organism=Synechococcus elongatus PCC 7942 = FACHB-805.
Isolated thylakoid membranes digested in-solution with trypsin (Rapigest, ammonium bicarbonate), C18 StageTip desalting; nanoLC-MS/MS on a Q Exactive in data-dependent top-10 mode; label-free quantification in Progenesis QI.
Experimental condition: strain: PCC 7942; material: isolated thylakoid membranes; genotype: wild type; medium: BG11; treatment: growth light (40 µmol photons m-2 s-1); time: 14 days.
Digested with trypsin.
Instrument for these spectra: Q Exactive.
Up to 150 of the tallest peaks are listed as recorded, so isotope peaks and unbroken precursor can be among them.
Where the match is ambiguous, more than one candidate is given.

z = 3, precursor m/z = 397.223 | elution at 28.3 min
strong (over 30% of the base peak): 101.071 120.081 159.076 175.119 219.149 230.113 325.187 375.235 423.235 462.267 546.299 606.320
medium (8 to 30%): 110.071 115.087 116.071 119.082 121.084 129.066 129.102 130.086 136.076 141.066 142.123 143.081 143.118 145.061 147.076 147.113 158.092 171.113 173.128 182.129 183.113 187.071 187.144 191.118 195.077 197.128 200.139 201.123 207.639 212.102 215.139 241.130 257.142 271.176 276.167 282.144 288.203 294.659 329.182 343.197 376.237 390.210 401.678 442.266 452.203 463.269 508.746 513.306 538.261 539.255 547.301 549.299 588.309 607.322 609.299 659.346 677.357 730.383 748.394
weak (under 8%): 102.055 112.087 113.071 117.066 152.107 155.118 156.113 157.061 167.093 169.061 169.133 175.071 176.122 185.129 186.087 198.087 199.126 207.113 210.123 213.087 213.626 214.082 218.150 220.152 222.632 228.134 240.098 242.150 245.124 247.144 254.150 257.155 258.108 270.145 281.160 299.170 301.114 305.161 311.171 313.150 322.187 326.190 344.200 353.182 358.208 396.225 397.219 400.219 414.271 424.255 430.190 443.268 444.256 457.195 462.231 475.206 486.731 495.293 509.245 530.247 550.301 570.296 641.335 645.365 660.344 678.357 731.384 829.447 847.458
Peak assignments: 175.119 is y1, 288.203 is y2, 375.235 is y3, 462.267 is y4, 549.299 is y5, 606.320 is y6, 677.357 is y7, 748.394 is y8, 847.458 is y9, 215.139 is b2, 343.197 is b3, 442.266 is b4, 513.306 is b5, 158.092 is y1-NH3, 271.176 is y2-NH3, 358.208 is y3-NH3, 444.256 is y4-H2O, 222.632 is y4-H2O^2, 588.309 is y6-H2O, 294.659 is y6-H2O^2, 659.346 is y7-H2O, 730.383 is y8-H2O, 829.447 is y9-H2O, 197.128 is b2-H2O, 325.187 is b3-H2O, 424.255 is b4-H2O, 495.293 is b5-H2O, 187.144 is a2, 414.271 is a4, 242.150 is internal-VAA, 299.170 is internal-QVA, 311.171 is internal-TQV-H2O, 329.182 is internal-TQV, 400.219 is internal-TQVA, 101.071 is imm. Q, 112.087 is imm. R-NH3, 176.122 is y1 iso1, 326.190 is b3-H2O iso1, 344.200 is b3 iso1, 376.237 is y3 iso1, 443.268 is b4 iso1, 463.269 is y4 iso1, 550.301 is y5 iso1, 607.322 is y6 iso1, 660.344 is y7-H2O iso1, 678.357 is y7 iso1, 731.384 is y8-H2O iso1
Putative peptide: LTQVAAGSSSIR
Confidence: firm
Not ruled out: none
Chemical formula: C49H88N16O18 | Monoisotopic mass: 1188.6463 Da | Share of listed intensity explained: 42% | Protein: Phycobiliprotein ApcE (apcE, P28035) | Protein positions: 518-529 | Neutral mass: 1188.647 Da | Order taken from the database: L1-T2